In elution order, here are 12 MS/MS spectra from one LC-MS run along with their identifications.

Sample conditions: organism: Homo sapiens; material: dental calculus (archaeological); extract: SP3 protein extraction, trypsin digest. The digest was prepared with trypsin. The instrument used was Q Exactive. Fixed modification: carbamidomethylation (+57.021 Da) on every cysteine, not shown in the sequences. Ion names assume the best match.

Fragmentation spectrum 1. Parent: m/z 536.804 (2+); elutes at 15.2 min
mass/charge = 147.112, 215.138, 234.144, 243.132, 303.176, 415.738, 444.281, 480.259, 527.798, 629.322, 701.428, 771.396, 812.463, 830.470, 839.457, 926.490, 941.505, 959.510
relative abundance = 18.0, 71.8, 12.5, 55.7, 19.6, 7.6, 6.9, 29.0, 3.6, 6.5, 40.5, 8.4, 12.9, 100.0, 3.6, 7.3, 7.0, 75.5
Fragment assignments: 147.112 -> y1, 234.144 -> y2, 444.281 -> y4, 701.428 -> y6, 830.470 -> y7, 415.738 -> y7++, 959.510 -> y8, 480.259 -> y8++, 243.132 -> b2, 629.322 -> b5, 839.457 -> b7, 926.490 -> b8, 812.463 -> y7-H2O, 941.505 -> y8-H2O, 215.138 -> a2, 527.798 -> p-H2O++
Candidate peptides:
1. IEETRPLSK | firm, 99%
Modifications: none
Elemental formula: C46H81N13O16
Theoretical neutral mass: 1071.5924 Da

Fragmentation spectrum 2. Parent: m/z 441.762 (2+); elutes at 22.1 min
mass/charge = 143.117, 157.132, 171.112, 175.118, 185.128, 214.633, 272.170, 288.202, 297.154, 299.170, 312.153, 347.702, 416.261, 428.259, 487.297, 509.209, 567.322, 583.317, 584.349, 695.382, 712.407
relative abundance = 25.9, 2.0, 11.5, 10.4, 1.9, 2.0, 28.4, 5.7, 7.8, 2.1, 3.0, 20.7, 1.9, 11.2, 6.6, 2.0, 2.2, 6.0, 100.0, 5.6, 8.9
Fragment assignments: 175.118 -> y1, 288.202 -> y2, 416.261 -> y3, 487.297 -> y4, 584.349 -> y5, 712.407 -> y6, 171.112 -> b2, 299.170 -> b3, 567.322 -> y5-NH3, 695.382 -> y6-NH3, 143.117 -> a2, 297.154 -> int. QPA
Candidate peptides:
1. GLQPAQIR | firm, 99%
Modifications: none
Elemental formula: C38H67N13O11
Theoretical neutral mass: 881.5083 Da

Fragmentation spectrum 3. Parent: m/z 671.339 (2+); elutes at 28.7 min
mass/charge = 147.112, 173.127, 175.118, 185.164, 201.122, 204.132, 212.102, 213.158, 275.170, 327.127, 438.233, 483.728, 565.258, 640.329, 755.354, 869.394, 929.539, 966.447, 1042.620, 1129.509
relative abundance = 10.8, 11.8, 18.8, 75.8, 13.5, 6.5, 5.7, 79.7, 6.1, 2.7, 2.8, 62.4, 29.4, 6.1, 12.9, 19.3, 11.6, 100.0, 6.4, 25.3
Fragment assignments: 147.112 -> y1, 204.132 -> y2, 275.170 -> y3, 438.233 -> y4, 640.329 -> y6, 755.354 -> y7, 869.394 -> y8, 966.447 -> y9, 483.728 -> y9++, 1129.509 -> y10, 565.258 -> y10++, 213.158 -> b2, 185.164 -> a2, 212.102 -> int. PN, 327.127 -> int. PND
Candidate peptides:
1. VLYPNDTTYAGK | firm, 99%
Modifications: none
Elemental formula: C61H92N14O20
Theoretical neutral mass: 1340.6612 Da

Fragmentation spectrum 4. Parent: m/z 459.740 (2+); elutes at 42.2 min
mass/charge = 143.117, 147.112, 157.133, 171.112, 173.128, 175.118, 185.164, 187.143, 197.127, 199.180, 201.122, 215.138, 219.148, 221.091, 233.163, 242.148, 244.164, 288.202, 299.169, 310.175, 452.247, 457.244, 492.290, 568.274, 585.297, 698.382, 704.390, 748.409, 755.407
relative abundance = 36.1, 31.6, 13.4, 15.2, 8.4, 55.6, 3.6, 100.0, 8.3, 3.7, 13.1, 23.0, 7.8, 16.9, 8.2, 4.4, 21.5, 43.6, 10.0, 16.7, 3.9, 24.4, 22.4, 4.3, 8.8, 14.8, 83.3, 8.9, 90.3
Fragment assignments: 147.112 -> y1, 310.175 -> y2, 457.244 -> y3, 585.297 -> y4, 698.382 -> y5, 755.407 -> y6, 221.091 -> b2, 568.274 -> y4-NH3, 299.169 -> int. GLQ
Candidate peptides:
1. YGLQFYK | firm, 99%
Modifications: none
Elemental formula: C46H63N9O11
Theoretical neutral mass: 917.4647 Da

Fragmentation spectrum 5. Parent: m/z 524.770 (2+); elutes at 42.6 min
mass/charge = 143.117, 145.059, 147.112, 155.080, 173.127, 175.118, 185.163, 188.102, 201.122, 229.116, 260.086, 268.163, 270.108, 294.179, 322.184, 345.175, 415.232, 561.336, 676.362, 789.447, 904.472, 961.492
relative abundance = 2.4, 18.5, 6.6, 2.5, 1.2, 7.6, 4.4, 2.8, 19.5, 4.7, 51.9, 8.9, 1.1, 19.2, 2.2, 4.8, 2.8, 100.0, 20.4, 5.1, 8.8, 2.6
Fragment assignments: 147.112 -> y1, 294.179 -> y2, 561.336 -> y5, 676.362 -> y6, 789.447 -> y7, 904.472 -> y8, 961.492 -> y9, 145.059 -> b2, 260.086 -> b3, 155.080 -> int. PG, 201.122 -> int. DI-CO, 229.116 -> int. DI, 268.163 -> int. PGI, 270.108 -> int. DPG, 415.232 -> int. PGIF
Candidate peptides:
1. SGDIDPGIFK | firm, 99%
Modifications: none
Elemental formula: C47H73N11O16
Theoretical neutral mass: 1047.5237 Da

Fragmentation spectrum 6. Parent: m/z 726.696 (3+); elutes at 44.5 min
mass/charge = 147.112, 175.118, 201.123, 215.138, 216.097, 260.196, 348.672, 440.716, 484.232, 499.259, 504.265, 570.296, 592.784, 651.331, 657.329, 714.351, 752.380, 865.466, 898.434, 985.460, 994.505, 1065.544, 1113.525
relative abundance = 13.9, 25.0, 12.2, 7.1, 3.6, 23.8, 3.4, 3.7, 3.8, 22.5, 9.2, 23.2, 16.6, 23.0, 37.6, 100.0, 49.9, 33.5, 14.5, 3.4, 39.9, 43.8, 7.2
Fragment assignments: 147.112 -> y1, 260.196 -> y2, 504.265 -> y4, 651.331 -> y5, 752.380 -> y6, 865.466 -> y7, 994.505 -> y8, 1065.544 -> y9, 499.259 -> b5, 570.296 -> b6, 657.329 -> b7, 714.351 -> b8, 898.434 -> b10, 985.460 -> b11, 1113.525 -> b12, 592.784 -> b13++, 348.672 -> b8-H2O++, 440.716 -> b10-H2O++, 484.232 -> b11-H2O++, 215.138 -> int. IT, 216.097 -> int. SQ
Candidate peptides:
1. RAAAEASGPSSQAEITFEDLK | firm, 99%
Modifications: none
Elemental formula: C92H148N26O35
Theoretical neutral mass: 2177.0600 Da

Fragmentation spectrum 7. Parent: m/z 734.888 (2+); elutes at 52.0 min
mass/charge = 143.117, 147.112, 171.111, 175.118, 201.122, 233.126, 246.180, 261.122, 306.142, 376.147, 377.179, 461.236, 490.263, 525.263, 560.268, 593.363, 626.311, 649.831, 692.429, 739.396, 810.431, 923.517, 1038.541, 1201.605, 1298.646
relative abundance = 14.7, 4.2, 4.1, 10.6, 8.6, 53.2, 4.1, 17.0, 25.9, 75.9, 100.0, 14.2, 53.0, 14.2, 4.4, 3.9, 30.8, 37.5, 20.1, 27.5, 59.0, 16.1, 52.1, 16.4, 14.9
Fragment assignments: 147.112 -> y1, 525.263 -> y5, 626.311 -> y6, 739.396 -> y7, 810.431 -> y8, 923.517 -> y9, 1038.541 -> y10, 1201.605 -> y11, 1298.646 -> y12, 649.831 -> y12++, 171.111 -> b2, 143.117 -> a2, 233.126 -> int. PY-CO, 261.122 -> int. PY, 376.147 -> int. PYD, 560.268 -> int. PYDIA
Candidate peptides:
1. AVPYDIAITGYGTK | firm, 99%
Modifications: none
Elemental formula: C68H105N15O21
Theoretical neutral mass: 1467.7609 Da

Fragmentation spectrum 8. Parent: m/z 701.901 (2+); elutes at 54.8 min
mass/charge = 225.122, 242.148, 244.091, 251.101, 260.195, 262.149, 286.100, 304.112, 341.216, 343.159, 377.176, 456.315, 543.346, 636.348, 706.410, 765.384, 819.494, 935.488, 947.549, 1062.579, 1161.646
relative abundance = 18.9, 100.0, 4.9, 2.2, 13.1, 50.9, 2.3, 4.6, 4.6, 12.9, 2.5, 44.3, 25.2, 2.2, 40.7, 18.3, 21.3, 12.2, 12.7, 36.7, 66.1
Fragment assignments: 260.195 -> y2, 456.315 -> y4, 543.346 -> y5, 706.410 -> y6, 819.494 -> y7, 947.549 -> y8, 1062.579 -> y9, 1161.646 -> y10, 242.148 -> b2, 341.216 -> b3, 636.348 -> y11-H2O++, 225.122 -> b2-NH3, 244.091 -> int. DQ, 251.101 -> int. YS, 343.159 -> int. QVD
Candidate peptides:
1. IQVDQIYSPVLK | firm, 99%
Modifications: none
Elemental formula: C65H107N15O19
Theoretical neutral mass: 1401.7868 Da

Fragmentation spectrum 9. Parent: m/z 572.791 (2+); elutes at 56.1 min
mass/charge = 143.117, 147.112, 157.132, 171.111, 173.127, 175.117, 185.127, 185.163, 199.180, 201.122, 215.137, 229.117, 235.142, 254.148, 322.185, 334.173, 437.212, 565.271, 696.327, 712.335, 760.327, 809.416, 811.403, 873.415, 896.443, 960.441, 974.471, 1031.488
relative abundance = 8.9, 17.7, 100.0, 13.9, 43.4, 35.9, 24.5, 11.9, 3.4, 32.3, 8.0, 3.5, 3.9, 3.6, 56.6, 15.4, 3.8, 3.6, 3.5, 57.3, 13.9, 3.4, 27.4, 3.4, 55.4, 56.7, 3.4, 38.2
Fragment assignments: 175.117 -> y1, 322.185 -> y2, 437.212 -> y3, 565.271 -> y4, 712.335 -> y5, 811.403 -> y6, 974.471 -> y7, 1031.488 -> y8, 171.111 -> b2, 334.173 -> b3, 143.117 -> a2
Candidate peptides:
1. IGYVFQDFR | good, 90%
Modifications: none
Elemental formula: C55H77N13O14
Theoretical neutral mass: 1143.5713 Da

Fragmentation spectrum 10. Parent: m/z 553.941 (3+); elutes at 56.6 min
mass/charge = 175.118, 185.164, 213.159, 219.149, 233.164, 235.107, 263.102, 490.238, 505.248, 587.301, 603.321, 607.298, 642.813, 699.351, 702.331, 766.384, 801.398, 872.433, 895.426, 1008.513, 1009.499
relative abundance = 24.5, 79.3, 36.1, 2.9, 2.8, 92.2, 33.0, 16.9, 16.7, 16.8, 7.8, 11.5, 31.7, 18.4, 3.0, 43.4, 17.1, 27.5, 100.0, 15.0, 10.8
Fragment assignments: 175.118 -> y1, 587.301 -> y4, 702.331 -> y5, 801.398 -> y6, 872.433 -> y7, 1009.499 -> y8, 505.248 -> y8++, 607.298 -> y10++, 642.813 -> y11++, 699.351 -> y12++, 263.102 -> b2, 235.107 -> a2
Candidate peptides:
1. DFLAGFHAVDQHFR | firm, 99%
Modifications: none
Elemental formula: C77H106N22O20
Theoretical neutral mass: 1658.7954 Da

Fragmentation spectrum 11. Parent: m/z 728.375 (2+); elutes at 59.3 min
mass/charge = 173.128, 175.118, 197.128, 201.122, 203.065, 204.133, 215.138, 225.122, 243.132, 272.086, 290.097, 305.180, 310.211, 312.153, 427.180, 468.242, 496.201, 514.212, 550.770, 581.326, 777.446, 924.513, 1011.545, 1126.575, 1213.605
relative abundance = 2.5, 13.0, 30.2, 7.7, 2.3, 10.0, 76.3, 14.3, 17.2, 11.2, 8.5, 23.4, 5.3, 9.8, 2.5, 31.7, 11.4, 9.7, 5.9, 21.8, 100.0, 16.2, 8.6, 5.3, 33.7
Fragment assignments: 204.133 -> y2, 305.180 -> y3, 468.242 -> y4, 581.326 -> y5, 777.446 -> y7, 924.513 -> y8, 1011.545 -> y9, 1126.575 -> y10, 1213.605 -> y11, 243.132 -> b2, 225.122 -> b2-H2O, 312.153 -> b3-H2O, 427.180 -> b4-H2O, 514.212 -> b5-H2O, 215.138 -> a2, 173.128 -> int. LS-CO, 197.128 -> int. PV, 201.122 -> int. LS, 203.065 -> int. SD, 272.086 -> int. SDS-H2O, 290.097 -> int. SDS, 310.211 -> int. PVL
Candidate peptides:
1. ELSDSFPVLYTGK | firm, 99%
Modifications: none
Elemental formula: C67H102N14O22
Theoretical neutral mass: 1454.7293 Da

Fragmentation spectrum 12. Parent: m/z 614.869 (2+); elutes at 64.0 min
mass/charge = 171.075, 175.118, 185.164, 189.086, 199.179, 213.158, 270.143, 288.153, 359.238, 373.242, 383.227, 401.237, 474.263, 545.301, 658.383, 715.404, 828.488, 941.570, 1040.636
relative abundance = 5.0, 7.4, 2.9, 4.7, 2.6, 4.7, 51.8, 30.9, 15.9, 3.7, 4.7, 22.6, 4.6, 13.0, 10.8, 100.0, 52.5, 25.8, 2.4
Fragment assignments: 175.118 -> y1, 359.238 -> y3, 474.263 -> y4, 545.301 -> y5, 658.383 -> y6, 715.404 -> y7, 828.488 -> y8, 941.570 -> y9, 1040.636 -> y10, 189.086 -> b2, 288.153 -> b3, 401.237 -> b4, 171.075 -> b2-H2O, 270.143 -> b3-H2O, 383.227 -> b4-H2O, 373.242 -> a4, 185.164 -> int. VL-CO, 213.158 -> int. VL
Candidate peptides:
1. STVLIGLADAIR | firm, 99%
Modifications: none
Elemental formula: C54H97N15O17
Theoretical neutral mass: 1227.7187 Da